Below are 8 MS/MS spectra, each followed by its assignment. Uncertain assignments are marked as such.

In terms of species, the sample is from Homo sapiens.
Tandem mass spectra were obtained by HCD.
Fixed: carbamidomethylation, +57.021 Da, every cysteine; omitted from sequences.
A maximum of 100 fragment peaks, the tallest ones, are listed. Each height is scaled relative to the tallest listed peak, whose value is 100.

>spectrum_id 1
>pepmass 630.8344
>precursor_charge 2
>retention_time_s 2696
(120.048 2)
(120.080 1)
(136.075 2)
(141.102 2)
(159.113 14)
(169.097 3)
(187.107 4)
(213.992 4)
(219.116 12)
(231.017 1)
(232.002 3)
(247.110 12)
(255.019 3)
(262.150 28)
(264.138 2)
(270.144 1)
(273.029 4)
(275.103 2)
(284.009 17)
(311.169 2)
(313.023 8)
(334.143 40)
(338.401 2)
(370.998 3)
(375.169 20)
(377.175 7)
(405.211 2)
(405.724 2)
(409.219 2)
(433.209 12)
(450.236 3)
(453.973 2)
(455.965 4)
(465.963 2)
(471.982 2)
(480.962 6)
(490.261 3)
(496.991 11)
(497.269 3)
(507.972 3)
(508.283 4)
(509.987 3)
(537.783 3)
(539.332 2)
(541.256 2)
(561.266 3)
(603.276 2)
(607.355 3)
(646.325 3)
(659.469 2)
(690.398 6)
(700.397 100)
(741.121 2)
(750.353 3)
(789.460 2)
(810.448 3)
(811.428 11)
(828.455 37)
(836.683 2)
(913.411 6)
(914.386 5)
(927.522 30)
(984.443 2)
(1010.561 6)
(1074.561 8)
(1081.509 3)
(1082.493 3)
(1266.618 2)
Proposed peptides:
* SVM[Oxidation]VQPLLDSR (confidence 99%)
Matched intensity: 70%
Peak identities: y2 at 262.150; y3 at 377.175; y4 at 490.261; y6 at 700.397; y7 at 828.455; y8 at 927.522; y9 at 1074.561; y9++ at 537.783; b2 at 187.107; b3 at 334.143; b4 at 433.209; b5 at 561.266; y7-H2O at 810.448; y7-NH3 at 811.428; y7-H2O++ at 405.724; y9-CH4SO at 1010.561; b2-H2O at 169.097; b3-CH4SO at 270.144; b5-CH4SO at 497.269; a2 at 159.113; int(VM[Oxidation]-CO) at 219.116; int(VM[Oxidation]) at 247.110; int(M[Oxidation]VQ) at 375.169

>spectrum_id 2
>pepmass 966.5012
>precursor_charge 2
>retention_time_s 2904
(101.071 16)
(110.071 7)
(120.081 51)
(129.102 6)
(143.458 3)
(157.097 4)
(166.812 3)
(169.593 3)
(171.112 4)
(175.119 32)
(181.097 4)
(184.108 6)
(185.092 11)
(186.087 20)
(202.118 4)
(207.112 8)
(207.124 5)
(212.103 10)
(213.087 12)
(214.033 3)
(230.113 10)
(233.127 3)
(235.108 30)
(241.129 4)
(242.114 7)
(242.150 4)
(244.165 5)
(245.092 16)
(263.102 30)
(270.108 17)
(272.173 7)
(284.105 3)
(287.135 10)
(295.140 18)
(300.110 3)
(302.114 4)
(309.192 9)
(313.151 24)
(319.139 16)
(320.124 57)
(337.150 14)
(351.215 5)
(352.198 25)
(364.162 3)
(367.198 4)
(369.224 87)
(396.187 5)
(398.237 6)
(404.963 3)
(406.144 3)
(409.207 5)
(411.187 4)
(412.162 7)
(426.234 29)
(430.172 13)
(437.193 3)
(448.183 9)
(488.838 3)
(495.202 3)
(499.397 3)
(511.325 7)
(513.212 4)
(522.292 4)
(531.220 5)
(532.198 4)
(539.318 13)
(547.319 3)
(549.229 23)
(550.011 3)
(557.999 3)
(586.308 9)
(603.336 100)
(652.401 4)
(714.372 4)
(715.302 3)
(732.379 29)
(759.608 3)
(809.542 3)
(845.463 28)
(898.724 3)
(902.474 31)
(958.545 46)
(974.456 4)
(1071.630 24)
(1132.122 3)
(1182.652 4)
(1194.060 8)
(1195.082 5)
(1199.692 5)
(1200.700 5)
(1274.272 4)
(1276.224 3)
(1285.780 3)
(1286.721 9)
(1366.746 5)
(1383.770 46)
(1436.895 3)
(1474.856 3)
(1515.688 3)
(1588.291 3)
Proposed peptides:
* N[Deamidated]FGQTPSQLLIEPHPPR (confidence 98%)
Matched intensity: 76%
Peak identities: y1 at 175.119; y2 at 272.173; y3 at 369.224; y5 at 603.336; y6 at 732.379; y7 at 845.463; y8 at 958.545; y9 at 1071.630; y10 at 1199.692; y11 at 1286.721; y12 at 1383.770; b2 at 263.102; b3 at 320.124; b4 at 448.183; b5 at 549.229; b9 at 974.456; y3-H2O at 351.215; y3-NH3 at 352.198; y5-NH3 at 586.308; y6-H2O at 714.372; y10-NH3 at 1182.652; y12-NH3 at 1366.746; b2-H2O at 245.092; b3-H2O at 302.114; b4-H2O at 430.172; b5-H2O at 531.220; b5-NH3 at 532.198; b7-H2O at 715.302; a2 at 235.108; int(PS-CO) at 157.097; int(PS) at 185.092; int(GQ) at 186.087; int(QT-CO) at 202.118; int(QT-H2O) at 212.103; int(QT) at 230.113; int(QL) at 242.150; int(GQT) at 287.135; int(PSQ-H2O) at 295.140; int(PSQ) at 313.151; int(EPH) at 364.162; int(PSQL) at 426.234; int(PSQLL) at 539.318; int(PSQLLI) at 652.401; immonium Q at 101.071; immonium H at 110.071; immonium F at 120.081; y10 isotope at 1200.700

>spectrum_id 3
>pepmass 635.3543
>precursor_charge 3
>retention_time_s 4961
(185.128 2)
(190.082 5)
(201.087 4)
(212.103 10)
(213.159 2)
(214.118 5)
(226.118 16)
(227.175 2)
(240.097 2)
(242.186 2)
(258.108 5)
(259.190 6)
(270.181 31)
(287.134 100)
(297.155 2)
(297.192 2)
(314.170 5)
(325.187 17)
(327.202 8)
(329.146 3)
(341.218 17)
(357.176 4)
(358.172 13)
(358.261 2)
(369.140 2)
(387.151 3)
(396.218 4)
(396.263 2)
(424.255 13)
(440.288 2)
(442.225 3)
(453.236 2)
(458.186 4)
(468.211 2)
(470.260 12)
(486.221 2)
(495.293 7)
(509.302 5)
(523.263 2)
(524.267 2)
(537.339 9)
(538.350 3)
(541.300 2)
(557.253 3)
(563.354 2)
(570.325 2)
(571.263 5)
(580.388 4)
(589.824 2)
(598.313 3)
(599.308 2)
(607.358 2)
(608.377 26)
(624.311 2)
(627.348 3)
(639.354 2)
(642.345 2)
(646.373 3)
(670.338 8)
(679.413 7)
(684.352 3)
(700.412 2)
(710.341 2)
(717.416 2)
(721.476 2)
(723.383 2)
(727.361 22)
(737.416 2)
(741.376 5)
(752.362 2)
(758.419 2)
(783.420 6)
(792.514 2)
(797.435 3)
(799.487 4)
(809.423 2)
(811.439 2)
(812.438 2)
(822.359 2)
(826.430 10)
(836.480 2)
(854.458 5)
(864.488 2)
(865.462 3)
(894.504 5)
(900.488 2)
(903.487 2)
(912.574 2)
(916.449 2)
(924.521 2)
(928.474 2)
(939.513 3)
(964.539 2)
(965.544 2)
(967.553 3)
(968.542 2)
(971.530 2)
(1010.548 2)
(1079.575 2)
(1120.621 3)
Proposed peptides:
* [Carbamyl]-LLAEQEVLAPQVVLAPGGG (confidence 99%)
Matched intensity: 67%
Peak identities: y3 at 190.082; y4 at 287.134; y5 at 358.172; y7 at 570.325; y10 at 894.504; y11 at 965.544; b2 at 270.181; b3 at 341.218; b4 at 470.260; b5 at 598.313; b6 at 727.361; b7 at 826.430; b8 at 939.513; b9 at 1010.548; b6-NH3 at 710.341; a2 at 242.186; int(LA) at 185.128; int(AE) at 201.087; int(PGG) at 212.103; int(VL) at 213.159; int(PQ) at 226.118; int(EQ-H2O) at 240.097; int(EQ) at 258.108; int(APQ) at 297.155; int(LAE) at 314.170; int(PQV) at 325.187; int(QVV) at 327.202; int(AEQ) at 329.146; int(QEV) at 357.176; int(EQE-H2O) at 369.140; int(EQE) at 387.151; int(PQVV) at 424.255; int(QVVL) at 440.288; int(AEQE) at 458.186; int(EQEV) at 486.221; int(PQVVL) at 537.339; int(PQVVLA) at 608.377

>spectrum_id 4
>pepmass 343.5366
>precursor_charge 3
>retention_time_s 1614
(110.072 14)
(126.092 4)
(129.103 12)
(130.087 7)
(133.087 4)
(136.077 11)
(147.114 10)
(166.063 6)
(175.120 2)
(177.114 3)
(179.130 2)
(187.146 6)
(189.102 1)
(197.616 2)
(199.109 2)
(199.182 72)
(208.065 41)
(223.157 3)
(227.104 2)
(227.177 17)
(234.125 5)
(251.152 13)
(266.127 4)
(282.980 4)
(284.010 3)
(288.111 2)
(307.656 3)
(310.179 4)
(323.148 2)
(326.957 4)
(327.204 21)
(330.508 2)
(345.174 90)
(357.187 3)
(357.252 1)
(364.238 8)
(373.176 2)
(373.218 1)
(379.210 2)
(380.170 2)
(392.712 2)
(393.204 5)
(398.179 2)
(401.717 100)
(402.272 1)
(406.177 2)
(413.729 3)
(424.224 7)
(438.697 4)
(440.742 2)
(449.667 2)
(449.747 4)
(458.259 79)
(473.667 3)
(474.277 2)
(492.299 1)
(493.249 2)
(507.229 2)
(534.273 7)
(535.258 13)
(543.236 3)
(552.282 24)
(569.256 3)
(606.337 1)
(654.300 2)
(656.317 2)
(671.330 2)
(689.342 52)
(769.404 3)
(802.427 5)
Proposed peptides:
* IIIHQNYK (confidence 99%)
Matched intensity: 77%
Peak identities: y1 at 147.114; y2 at 310.179; y3 at 424.224; y4 at 552.282; y5 at 689.342; y5++ at 345.174; y6 at 802.427; y6++ at 401.717; y7++ at 458.259; b2 at 227.177; y1-H2O at 129.103; y1-NH3 at 130.087; y4-H2O at 534.273; y4-NH3 at 535.258; y6-NH3++ at 393.204; y7-NH3++ at 449.747; a2 at 199.182; int(IH-CO) at 223.157; int(IH) at 251.152; int(HQ) at 266.127; int(IIH) at 364.238; int(IHQ) at 379.210; int(HQN) at 380.170; int(QNY) at 406.177; int(IIHQ) at 492.299; int(HQNY) at 543.236; immonium H at 110.072; immonium Y at 136.077

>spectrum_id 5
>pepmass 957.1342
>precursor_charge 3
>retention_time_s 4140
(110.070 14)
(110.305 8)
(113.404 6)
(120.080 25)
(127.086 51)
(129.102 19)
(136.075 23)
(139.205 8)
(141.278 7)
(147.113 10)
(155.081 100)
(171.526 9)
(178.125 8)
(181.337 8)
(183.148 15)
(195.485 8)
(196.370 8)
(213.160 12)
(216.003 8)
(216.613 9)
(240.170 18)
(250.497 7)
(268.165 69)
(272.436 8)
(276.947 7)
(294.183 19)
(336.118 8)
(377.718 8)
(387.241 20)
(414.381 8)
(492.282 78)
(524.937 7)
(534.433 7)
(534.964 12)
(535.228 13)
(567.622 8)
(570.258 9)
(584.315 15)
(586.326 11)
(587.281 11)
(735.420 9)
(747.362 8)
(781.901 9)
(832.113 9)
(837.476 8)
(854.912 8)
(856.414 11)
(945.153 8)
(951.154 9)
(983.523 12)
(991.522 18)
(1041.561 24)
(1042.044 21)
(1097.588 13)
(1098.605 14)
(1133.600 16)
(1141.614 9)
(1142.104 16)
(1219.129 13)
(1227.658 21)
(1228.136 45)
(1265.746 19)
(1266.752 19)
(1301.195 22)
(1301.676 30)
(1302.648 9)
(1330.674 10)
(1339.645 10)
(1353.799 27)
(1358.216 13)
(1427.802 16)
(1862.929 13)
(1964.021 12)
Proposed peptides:
* GPLFGDTVTSSEHLCGINFTGSVPTFK with an M+1 precursor (confidence 85%)
Matched intensity: 35%
Peak identities: y1 at 147.113; y2 at 294.183; y4 at 492.282; y9 at 983.523; b2 at 155.081; b3 at 268.165; b6 at 587.281; y1-H2O at 129.102; a2 at 127.086; a3 at 240.170; immonium H at 110.070; immonium F at 120.080

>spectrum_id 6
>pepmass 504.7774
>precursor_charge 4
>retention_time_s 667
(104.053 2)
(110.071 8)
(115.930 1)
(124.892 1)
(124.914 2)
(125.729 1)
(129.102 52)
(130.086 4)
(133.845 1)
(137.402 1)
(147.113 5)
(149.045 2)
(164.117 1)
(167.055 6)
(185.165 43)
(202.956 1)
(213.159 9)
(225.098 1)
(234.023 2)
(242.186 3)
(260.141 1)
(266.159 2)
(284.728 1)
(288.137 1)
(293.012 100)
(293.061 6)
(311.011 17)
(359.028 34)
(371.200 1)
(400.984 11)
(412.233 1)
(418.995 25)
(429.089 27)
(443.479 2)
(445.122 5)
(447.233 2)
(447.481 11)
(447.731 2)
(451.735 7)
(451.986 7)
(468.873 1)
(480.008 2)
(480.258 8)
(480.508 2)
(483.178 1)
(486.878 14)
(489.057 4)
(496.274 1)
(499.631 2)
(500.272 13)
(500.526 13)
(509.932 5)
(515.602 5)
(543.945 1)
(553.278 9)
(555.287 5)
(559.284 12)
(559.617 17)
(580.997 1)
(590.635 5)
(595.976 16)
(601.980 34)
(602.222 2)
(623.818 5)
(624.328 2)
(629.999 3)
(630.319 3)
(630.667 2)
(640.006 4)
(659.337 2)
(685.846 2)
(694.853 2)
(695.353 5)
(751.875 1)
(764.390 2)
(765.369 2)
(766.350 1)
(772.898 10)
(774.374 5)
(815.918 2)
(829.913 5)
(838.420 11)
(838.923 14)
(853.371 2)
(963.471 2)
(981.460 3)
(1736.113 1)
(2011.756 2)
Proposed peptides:
* VIKMGVAAHKKSHEESHK (confidence 99%)
Matched intensity: 45%
Peak identities: y1 at 147.113; y3 at 371.200; y6 at 766.350; y7 at 853.371; y9++ at 555.287; y10++ at 623.818; y11++ at 659.337; y12++ at 694.853; y14++ at 772.898; y14+++ at 515.602; y15++ at 838.420; y15+++ at 559.284; y16+++ at 601.980; y16++++ at 451.735; y17++++ at 480.008; b2 at 213.159; y1-H2O at 129.102; y1-NH3 at 130.086; y2-H2O at 266.159; y8-H2O at 963.471; y12-H2O++ at 685.846; y14-NH3++ at 764.390; y15-NH3++ at 829.913; a2 at 185.165; precursor-H2O++++ at 500.272; precursor-NH3++++ at 500.526; int(MGV) at 288.137; immonium M at 104.053; immonium H at 110.071; y16++++ isotope at 451.986; y15+++ isotope at 559.617; y15++ isotope at 838.923

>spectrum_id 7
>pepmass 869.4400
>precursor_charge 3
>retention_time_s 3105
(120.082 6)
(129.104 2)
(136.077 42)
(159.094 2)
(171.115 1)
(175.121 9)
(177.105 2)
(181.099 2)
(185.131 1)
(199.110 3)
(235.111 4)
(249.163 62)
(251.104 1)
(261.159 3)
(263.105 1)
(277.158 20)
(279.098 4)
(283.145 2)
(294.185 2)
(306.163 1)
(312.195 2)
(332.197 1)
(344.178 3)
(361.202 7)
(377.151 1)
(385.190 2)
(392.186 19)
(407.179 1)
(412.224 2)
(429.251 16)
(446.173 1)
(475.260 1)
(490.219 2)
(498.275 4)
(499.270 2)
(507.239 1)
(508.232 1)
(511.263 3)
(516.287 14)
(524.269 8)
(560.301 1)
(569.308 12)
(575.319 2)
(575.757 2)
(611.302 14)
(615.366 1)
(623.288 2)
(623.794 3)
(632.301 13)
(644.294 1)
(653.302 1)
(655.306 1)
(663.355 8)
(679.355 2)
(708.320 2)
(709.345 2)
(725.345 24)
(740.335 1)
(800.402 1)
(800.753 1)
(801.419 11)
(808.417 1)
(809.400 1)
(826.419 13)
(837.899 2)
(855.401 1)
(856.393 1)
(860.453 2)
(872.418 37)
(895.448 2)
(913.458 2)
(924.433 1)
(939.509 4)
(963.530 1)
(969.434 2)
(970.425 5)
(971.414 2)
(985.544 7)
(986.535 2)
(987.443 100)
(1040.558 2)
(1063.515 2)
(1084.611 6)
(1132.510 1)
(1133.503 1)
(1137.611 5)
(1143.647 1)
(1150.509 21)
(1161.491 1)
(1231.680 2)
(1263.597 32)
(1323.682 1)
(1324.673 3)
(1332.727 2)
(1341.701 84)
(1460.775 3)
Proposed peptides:
* [Acetyl]-FLTGRRPDTTRLYDFNSYWR (confidence 90%)
Matched intensity: 61%
Peak identities: y1 at 175.121; y2 at 361.202; y3 at 524.269; y4 at 611.302; y5 at 725.345; y6 at 872.418; y7 at 987.443; y8 at 1150.509; y8++ at 575.757; y9 at 1263.597; y9++ at 632.301; y2-NH3 at 344.178; y3-NH3 at 507.239; y5-NH3 at 708.320; y7-H2O at 969.434; y7-NH3 at 970.425; int(DF-CO) at 235.111; int(LY-CO) at 249.163; int(SY) at 251.104; int(DF) at 263.105; int(LY) at 277.158; int(DFN) at 377.151; int(LYD) at 392.186; immonium F at 120.082; immonium Y at 136.077; immonium W at 159.094

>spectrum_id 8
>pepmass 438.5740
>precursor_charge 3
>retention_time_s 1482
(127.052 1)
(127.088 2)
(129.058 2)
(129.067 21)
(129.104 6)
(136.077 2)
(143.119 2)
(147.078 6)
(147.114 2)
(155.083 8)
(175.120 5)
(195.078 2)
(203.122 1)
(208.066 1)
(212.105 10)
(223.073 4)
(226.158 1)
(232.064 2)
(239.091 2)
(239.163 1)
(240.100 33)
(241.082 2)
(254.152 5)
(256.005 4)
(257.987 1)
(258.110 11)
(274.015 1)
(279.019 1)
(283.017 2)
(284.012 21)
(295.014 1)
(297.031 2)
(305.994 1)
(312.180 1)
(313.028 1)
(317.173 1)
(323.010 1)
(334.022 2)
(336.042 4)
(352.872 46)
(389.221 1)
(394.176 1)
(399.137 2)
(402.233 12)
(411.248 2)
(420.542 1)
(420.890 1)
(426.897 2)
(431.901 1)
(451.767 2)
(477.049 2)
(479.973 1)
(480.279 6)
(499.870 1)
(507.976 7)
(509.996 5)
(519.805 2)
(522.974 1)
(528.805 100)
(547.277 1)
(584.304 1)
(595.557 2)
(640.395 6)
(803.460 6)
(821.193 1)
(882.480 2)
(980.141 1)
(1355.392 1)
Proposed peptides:
* TRPRKFQ[Deamidated]SHR (confidence 20%)
* TRPRKFQSHR with an M+1 precursor (confidence 15%)
Deamidation and a 13C precursor both add about 1 Da.
Peak identities (top candidate): y1 at 175.120; y2 at 312.180